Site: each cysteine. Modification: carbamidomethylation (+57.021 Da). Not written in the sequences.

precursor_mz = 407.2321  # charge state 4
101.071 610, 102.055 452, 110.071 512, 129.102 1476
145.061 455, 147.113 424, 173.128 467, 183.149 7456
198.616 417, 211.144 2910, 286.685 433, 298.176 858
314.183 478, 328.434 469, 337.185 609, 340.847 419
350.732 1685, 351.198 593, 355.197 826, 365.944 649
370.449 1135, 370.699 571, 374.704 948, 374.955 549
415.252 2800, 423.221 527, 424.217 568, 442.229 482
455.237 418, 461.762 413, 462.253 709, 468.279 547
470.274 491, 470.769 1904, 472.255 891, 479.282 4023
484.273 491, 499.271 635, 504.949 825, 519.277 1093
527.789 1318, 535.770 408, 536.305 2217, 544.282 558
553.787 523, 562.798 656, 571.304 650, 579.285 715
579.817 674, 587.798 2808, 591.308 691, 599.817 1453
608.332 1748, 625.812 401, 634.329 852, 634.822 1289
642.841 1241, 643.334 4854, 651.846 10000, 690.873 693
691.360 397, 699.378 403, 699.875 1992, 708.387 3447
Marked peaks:
101.07	imm(Q)
102.06	imm(E)
129.10	y1-H2O
145.06	internal-SG
147.11	y1
183.15	a2
211.14	b2
298.18	internal-PLS
350.73	y5^2
355.20	internal-PLSG
415.25	y6^2
442.23	internal-PLSGS
468.28	b5
470.27	y7-H2O^2
470.77	y7-NH3^2
479.28	y7^2
504.95	y13^3
527.79	y8-NH3^2
536.31	y8^2
571.30	y9-NH3^2
579.82	y9^2
599.82	y10-NH3^2
608.33	y10^2
642.84	y11-H2O^2
643.33	y11-NH3^2
651.85	y11^2
699.38	y12-H2O^2
699.88	y12-NH3^2
708.39	y12^2
What it could be:
1. IPLSGSNQEIRRQK (99%)
Error: -1.0 ppm | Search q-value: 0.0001 | Species: Homo sapiens | Neutral mass: 1624.899 Da

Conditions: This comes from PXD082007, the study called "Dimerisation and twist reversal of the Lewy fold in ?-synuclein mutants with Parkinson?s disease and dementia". Material from Homo sapiens was analysed. Conditions of this sample: material: brain; extract: sarkosyl-insoluble fraction; method: label-free LC-MS/MS, Q Exactive Plus. Enzymatic digestion was performed using trypsin. Note that fragmentation was by HCD.